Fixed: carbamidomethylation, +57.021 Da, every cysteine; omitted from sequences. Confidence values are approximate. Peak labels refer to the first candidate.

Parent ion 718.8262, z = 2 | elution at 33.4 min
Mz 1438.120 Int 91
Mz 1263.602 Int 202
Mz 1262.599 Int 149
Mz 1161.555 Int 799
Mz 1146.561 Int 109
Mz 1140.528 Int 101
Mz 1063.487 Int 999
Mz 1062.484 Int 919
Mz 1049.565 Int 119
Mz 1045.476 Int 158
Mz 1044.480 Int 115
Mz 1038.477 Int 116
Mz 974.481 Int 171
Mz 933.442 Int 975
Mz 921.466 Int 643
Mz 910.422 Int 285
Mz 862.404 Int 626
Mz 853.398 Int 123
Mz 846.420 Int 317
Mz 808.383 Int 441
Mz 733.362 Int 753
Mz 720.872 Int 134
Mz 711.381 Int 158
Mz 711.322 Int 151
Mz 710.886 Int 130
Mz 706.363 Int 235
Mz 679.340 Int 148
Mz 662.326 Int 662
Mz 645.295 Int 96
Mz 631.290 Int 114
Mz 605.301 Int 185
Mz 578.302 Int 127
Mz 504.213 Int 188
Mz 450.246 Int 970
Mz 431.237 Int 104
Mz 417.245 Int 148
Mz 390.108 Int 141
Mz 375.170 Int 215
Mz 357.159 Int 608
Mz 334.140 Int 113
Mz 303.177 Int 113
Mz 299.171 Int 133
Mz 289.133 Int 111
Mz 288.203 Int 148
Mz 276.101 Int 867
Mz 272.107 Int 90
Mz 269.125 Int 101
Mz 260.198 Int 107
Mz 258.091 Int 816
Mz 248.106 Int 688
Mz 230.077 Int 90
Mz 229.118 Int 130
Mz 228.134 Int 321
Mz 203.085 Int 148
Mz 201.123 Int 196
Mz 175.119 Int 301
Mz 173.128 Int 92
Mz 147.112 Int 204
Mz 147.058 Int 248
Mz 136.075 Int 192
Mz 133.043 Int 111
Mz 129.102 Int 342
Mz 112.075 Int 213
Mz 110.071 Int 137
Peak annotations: 175.119 -> y1 +R, 303.177 -> y3 +GA, 450.246 -> y4 +F, 662.326 -> y6 +PD, 733.362 -> y7 +A, 862.404 -> y8 +E, 933.442 -> y9 +A, 1062.484 -> y10 +E, 1161.555 -> y11 +V, 1262.599 -> y12 +T, 276.101 -> b2 +[Carbamyl]-MT, 375.170 -> b3 +V, 504.213 -> b4 +E, 645.295 -> y6-NH3, 1044.480 -> y10-H2O, 258.091 -> b2-H2O, 357.159 -> b3-H2O, 147.058 -> a1, 248.106 -> a2, 173.128 -> TV-CO internal, 201.123 -> TV internal, 229.118 -> VE internal, 1063.487 -> y10 13C, 1263.602 -> y12 13C
Possible sequences:
1) [Carbamyl]-MTVEAEAPDFGAR, probable
Formula: C60H93N17O22S | Share of listed intensity explained: 63% | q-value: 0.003

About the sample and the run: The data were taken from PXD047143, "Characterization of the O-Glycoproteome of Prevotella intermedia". The biological material was derived from Prevotella intermedia ATCC 25611 = DSM 20706. Proteins were subjected to digestion with trypsin. The data come from Orbitrap Fusion Lumos.